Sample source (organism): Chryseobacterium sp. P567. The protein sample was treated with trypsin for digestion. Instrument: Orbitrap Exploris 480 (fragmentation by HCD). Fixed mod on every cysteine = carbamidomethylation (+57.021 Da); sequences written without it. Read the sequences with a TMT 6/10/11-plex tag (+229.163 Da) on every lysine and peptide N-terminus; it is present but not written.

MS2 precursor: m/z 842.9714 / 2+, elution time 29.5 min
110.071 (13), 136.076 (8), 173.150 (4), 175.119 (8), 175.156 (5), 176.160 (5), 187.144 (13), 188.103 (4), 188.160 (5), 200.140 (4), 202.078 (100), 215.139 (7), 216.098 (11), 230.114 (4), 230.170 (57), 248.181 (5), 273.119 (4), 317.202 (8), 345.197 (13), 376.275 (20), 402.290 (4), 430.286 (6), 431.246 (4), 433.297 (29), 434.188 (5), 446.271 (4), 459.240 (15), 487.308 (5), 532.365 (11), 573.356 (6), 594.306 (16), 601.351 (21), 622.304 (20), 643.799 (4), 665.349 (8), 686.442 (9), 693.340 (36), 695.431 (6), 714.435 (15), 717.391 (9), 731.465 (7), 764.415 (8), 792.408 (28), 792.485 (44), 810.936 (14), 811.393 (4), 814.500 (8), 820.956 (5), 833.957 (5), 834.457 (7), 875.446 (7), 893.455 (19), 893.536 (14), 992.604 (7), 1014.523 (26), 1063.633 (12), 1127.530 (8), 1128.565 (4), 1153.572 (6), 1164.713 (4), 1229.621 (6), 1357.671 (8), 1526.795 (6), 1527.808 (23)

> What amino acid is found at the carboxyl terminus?
K (lysine).

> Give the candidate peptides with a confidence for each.
DNYAVTPYVGK, confident, 99%

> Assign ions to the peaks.
imm Y (136.076) | whole tag (230.170) | a1 (317.202) | b1 (345.197) | y1 (376.275) | a2 (431.246) | y2 (433.297) | b2 (459.240) | y3 (532.365) | a3 (594.306) | b3 (622.304) | a4 (665.349) | b4 (693.340) | y4 (695.431) | a5 (764.415) | b5 (792.408) | y5 (792.485) | parent-H2O^2 (833.957) | parent-NH3^2 (834.457) | b6-H2O (875.446) | b6 (893.455) | y6 (893.536) | y7 (992.604) | y8 (1063.633) | b8 (1153.572)

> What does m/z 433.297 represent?
You are looking at y2 at m/z 433.297, which corresponds to the last 2 residues (GK), charge 1+.

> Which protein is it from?
WG repeat-containing protein (EU348_17940, A0A411DRH0, Chryseobacterium indologenes), residues 474 to 484.

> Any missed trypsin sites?
Zero missed sites.

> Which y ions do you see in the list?
y1, y2, y3, y4, y5, y6, y7 and y8.